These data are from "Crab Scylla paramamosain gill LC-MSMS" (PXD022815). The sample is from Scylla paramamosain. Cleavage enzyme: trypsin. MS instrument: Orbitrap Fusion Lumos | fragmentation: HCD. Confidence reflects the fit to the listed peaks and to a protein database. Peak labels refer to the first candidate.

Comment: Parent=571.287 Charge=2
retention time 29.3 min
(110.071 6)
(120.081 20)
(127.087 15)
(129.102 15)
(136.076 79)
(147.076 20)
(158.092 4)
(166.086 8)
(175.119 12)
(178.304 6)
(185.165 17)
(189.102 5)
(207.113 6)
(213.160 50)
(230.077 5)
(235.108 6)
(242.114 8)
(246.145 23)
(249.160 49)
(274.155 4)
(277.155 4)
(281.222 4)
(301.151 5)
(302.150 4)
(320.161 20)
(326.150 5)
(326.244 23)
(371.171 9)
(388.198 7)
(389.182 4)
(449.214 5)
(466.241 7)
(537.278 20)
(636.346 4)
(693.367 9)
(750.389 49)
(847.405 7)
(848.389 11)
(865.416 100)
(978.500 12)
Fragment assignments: 175.119 -> y1 | 466.241 -> y4 | 537.278 -> y5 | 636.346 -> y6 | 693.367 -> y7 | 750.389 -> y8 | 865.416 -> y9 | 978.500 -> y10 | 277.155 -> b2 | 158.092 -> y1-17 | 449.214 -> y4-17 | 847.405 -> y9-18 | 848.389 -> y9-17 | 249.160 -> a2 | 230.077 -> int. N[+0.9840]GG | 120.081 -> imm(F) | 136.076 -> imm(Y)
Proposed peptides:
1. YLN[+0.9840]GGVASGFR: 99%
Modifications: deamidation on N3
Matched intensity: 60%
Bond coverage: 8 of 10
Organism: Scylla paramamosain
Precursor neutral mass: 1140.559 Da